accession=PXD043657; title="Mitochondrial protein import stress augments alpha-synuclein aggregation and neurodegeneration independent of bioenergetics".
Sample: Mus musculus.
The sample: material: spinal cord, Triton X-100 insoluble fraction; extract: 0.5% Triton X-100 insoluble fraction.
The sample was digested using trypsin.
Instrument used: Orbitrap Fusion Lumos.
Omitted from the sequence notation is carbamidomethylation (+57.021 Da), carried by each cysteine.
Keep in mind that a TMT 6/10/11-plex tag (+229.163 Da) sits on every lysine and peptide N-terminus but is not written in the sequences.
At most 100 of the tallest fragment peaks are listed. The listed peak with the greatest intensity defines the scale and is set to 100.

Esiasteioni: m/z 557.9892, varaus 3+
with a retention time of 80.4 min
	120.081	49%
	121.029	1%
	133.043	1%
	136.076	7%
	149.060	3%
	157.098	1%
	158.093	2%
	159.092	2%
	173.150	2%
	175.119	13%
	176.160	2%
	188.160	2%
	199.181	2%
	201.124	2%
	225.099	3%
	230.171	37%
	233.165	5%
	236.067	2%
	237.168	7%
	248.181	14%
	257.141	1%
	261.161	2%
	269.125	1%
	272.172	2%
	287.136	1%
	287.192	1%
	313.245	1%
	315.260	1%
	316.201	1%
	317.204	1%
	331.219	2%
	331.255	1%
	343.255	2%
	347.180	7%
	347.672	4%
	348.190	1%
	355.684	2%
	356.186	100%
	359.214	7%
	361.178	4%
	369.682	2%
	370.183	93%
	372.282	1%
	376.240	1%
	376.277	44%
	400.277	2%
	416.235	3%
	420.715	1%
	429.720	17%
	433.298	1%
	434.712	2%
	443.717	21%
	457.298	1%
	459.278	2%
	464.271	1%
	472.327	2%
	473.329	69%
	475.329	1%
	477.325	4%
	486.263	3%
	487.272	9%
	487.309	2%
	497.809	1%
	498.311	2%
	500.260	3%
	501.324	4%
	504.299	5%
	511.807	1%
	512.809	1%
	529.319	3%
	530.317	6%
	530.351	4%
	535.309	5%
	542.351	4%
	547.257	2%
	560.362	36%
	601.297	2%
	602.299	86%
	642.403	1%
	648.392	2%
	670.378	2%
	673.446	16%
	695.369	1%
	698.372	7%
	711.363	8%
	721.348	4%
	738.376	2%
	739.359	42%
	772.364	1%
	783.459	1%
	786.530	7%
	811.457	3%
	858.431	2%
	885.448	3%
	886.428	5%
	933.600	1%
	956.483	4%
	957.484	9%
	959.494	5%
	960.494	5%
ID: EQDHFLISPK (prob. 0.99)
PTMs: only the fixed ones
Molecular formula: C71[13C]8H124N16[15N]2O21
Theoretical neutral mass: 1670.9398 Da
Cleavages seen: 9 of 9
Protein match: Beta-adducin (Add2, Q9QYB8)
Residues: 164-173
Neutral mass: 1670.946 Da
Order not shown by the fragments: none
Interpreted peaks: imm F = 120.081 | internal IS = 201.124 | tag ion = 230.171 | internal FL-CO = 233.165 | y(2)²⁺ = 237.168 | internal FL = 261.161 | y(3)-NH3²⁺ = 272.172 | a(1) = 331.219 | b(1) = 359.214 | b(4)-H2O²⁺ = 361.178 | b(4)²⁺ = 370.183 | y(1) = 376.277 | b(5)-H2O²⁺ = 434.712 | b(5)²⁺ = 443.717 | a(2) = 459.278 | y(2) = 473.329 | b(2) = 487.272 | b(6)²⁺ = 500.260 | y(3)-H2O = 542.351 | y(3) = 560.362 | b(3) = 602.299 | y(4) = 673.446 | a(4) = 711.363 | b(4)-H2O = 721.348 | b(4) = 739.359 | y(5) = 786.530 | a(5) = 858.431 | b(5) = 886.428 | y(6) = 933.600
Probably co-isolated: FSAYLER, charge 2, m/z 557.81; its peaks: y(1) = 175.119 | b(2) = 464.271 | b(3) = 535.309 | b(4) = 698.372 | y(6) = 738.376 | b(5) = 811.457